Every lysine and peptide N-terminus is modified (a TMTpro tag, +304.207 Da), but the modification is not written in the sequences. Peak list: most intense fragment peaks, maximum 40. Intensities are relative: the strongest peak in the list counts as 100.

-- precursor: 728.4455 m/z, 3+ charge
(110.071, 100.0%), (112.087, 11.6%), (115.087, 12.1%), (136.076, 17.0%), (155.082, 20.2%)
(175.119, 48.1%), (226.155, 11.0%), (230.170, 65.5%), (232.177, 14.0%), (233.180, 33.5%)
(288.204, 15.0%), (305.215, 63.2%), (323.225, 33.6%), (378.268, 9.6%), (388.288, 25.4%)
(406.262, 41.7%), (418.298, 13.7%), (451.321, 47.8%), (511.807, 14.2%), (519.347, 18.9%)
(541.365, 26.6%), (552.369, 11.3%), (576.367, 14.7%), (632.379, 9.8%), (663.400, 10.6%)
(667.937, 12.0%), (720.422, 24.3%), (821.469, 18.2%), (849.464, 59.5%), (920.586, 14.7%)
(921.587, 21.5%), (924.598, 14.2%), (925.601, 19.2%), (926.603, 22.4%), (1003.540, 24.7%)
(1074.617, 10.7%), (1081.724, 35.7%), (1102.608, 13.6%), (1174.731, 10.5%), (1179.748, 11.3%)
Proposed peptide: TIGSGEPGVPTKK (0.99)
Calculated mass: 2182.3143 Da | Explained intensity: 43% | Bonds covered: 9 of 12 | Protein match: RNA-binding protein 26 (RBM26, Q5T8P6) | Protein positions: 493-505 | Organism: Homo sapiens | Neutral mass: 2182.315 Da | Order not fixed by the main ion series: P7-G8, P10-K12
Fragment assignments: tag ion (305.215) | a(1) (378.268) | b(1) (406.262) | y(1) (451.321) | b(2) (519.347) | y(4)(2+) (541.365) | b(3) (576.367) | b(4) (663.400) | y(7)(2+) (667.937) | b(5) (720.422) | a(6) (821.469) | b(6) (849.464) | b(8) (1003.540) | a(9) (1074.617) | y(4) (1081.724) | b(9) (1102.608)

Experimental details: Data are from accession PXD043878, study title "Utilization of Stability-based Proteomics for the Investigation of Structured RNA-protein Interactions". The sample material stems from Homo sapiens. Conditions of this sample: strain: LNCaP; material: nuclear lysate. The sample was digested using trypsin. Fragmentation was carried out by HCD, with Orbitrap Exploris 480 as the instrument.